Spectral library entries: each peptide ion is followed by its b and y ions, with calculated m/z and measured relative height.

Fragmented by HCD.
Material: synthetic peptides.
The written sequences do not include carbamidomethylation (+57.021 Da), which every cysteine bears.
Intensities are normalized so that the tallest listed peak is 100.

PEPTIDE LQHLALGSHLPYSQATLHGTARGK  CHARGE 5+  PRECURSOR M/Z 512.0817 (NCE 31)
147.113 37 (y1)
204.134 9 (y2)
242.150 17 (b2)
282.169 7 (b5 2+)
319.847 8 (b9 3+)
363.704 56 (y7 2+)
379.209 49 (b3)
420.246 15 (y8 2+)
470.770 44 (y9 2+)
473.258 8 (b13 3+)
479.267 75 (b9 2+)
492.293 21 (b4)
496.264 37 (y14 3+)
506.288 85 (y10 2+)
535.809 51 (b10 2+)
563.330 24 (b5)
570.318 27 (y11 2+)
584.335 18 (b11 2+)
589.342 96 (y6)
613.834 55 (y12 2+)
627.662 13 (y18 3+)
665.357 22 (y19 3+)
665.867 20 (b12 2+)
689.036 6 (y20 3+)
695.365 30 (y13 2+)
709.376 12 (b20 3+)
709.383 12 (b13 2+)
726.401 60 (y7)
743.892 100 (y14 2+)
800.434 18 (y15 2+)
820.468 14 (b8)
839.485 14 (y8)
940.532 13 (y9)
957.526 10 (b9)
1011.569 5 (y10)
1070.611 16 (b10)

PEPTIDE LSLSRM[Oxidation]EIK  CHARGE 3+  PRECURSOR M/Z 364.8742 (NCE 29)
147.113 24 (y1)
201.123 12 (b2)
260.197 21 (y2)
390.208 8 (y6 2+)
446.750 28 (y7 2+)
490.266 100 (y8 2+)
779.408 5 (y6)
833.419 9 (b7)

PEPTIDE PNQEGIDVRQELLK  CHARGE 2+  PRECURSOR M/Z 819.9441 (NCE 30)
147.113 35 (y1)
212.103 65 (b2)
260.197 34 (y2)
340.162 54 (b3)
373.281 23 (y3)
443.279 3 (y7 2+)
469.204 49 (b4)
502.324 6 (y4)
526.226 13 (b5)
569.286 6 (b10 2+)
585.846 3 (y10 2+)
630.382 6 (y5)
633.807 49 (b11 2+)
639.310 15 (b6)
690.349 82 (b12 2+)
714.396 43 (y12 2+)
746.891 45 (b13 2+)
754.337 49 (b7)
771.418 77 (y13 2+)
786.483 22 (y6)
853.405 3 (b8)
885.552 100 (y7)
1000.579 51 (y8)
1009.506 7 (b9)
1113.663 11 (y9)
1137.565 3 (b10)
1170.684 72 (y10)
1266.607 25 (b11)
1299.727 38 (y11)
1379.691 29 (b12)
1427.785 20 (y12)
1492.775 19 (b13)
1541.828 7 (y13)

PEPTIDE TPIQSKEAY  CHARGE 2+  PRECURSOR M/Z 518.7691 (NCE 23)
182.081 39 (y1)
199.108 22 (b2)
253.118 16 (y2)
312.192 20 (b3)
328.192 1 (b6 2+)
382.161 2 (y3)
392.714 4 (b7 2+)
419.719 41 (y7 2+)
428.232 55 (b8 2+)
440.250 14 (b4)
468.245 100 (y8 2+)
510.256 25 (y4)
527.282 3 (b5)
597.288 21 (y5)
655.377 3 (b6)
725.346 22 (y6)
784.420 8 (b7)
838.430 19 (y7)
855.457 19 (b8)
935.483 3 (y8)

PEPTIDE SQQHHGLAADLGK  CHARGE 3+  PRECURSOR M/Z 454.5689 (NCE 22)
147.113 8 (y1)
204.134 7 (y2)
216.098 26 (b2)
252.145 1 (y5 2+)
287.663 1 (y6 2+)
309.641 7 (b5 2+)
317.218 53 (y3)
338.152 8 (b6 2+)
344.156 2 (b3)
344.205 1 (y7 2+)
372.716 1 (y8 2+)
394.694 21 (b7 2+)
430.212 15 (b8 2+)
432.245 3 (y4)
441.246 12 (y9 2+)
465.731 7 (b9 2+)
481.215 3 (b4)
503.282 8 (y5)
509.775 21 (y10 2+)
523.244 100 (b10 2+)
573.804 38 (y11 2+)
574.320 40 (y6)
579.786 6 (b11 2+)
608.297 14 (b12 2+)
637.834 2 (y12 2+)
675.296 1 (b6)
687.404 3 (y7)
744.425 6 (y8)
788.380 1 (b7)
881.484 3 (y9)
1045.481 1 (b10)

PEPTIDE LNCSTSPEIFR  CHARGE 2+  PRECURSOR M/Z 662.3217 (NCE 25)
175.119 8 (y1)
228.134 59 (b2)
322.187 23 (y2)
331.187 2 (y5 2+)
374.703 1 (y6 2+)
388.165 43 (b3)
435.271 9 (y3)
475.197 7 (b4)
548.758 62 (y9 2+)
564.314 3 (y4)
576.245 4 (b5)
605.780 28 (y10 2+)
661.367 100 (y5)
663.277 5 (b6)
748.399 69 (y6)
849.446 71 (y7)
889.372 2 (b8)
936.479 86 (y8)
1002.456 2 (b9)
1096.509 78 (y9)
1149.525 1 (b10)
1210.552 5 (y10)